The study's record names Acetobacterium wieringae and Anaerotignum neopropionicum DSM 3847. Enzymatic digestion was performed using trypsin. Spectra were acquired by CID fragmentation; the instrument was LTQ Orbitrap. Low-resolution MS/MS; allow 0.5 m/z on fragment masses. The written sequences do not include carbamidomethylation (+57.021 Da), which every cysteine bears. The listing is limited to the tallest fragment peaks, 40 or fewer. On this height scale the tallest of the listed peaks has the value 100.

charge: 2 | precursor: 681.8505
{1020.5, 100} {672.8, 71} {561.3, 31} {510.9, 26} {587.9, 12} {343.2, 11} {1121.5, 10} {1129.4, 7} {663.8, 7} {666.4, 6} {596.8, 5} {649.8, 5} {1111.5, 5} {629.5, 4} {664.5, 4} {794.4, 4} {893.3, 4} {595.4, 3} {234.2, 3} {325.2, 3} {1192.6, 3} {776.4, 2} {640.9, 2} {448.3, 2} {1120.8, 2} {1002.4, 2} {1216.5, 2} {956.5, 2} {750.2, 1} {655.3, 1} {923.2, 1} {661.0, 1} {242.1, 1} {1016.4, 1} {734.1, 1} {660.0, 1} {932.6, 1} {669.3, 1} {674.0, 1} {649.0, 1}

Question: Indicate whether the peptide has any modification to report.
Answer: Yes, it has oxidation on M9.

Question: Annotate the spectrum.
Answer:
mz,ion
1020.5,y9
672.8,p-H2O^2+
561.3,y10^2+
510.9,y9^2+
587.9,y11-H2O^2+
343.2,b4
1121.5,y10
1129.4,b11
666.4,y6
596.8,y11^2+
1111.5,b11-H2O
794.4,y7
595.4,y5
234.2,y2
325.2,b4-H2O
1192.6,y11
776.4,y7-H2O
448.3,y4

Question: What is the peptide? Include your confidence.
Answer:
1. GIATPEQAM[Oxidation]TISK, probability 99%

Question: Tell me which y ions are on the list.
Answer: y2, y4, y5, y6, y7, y9, y10 and y11.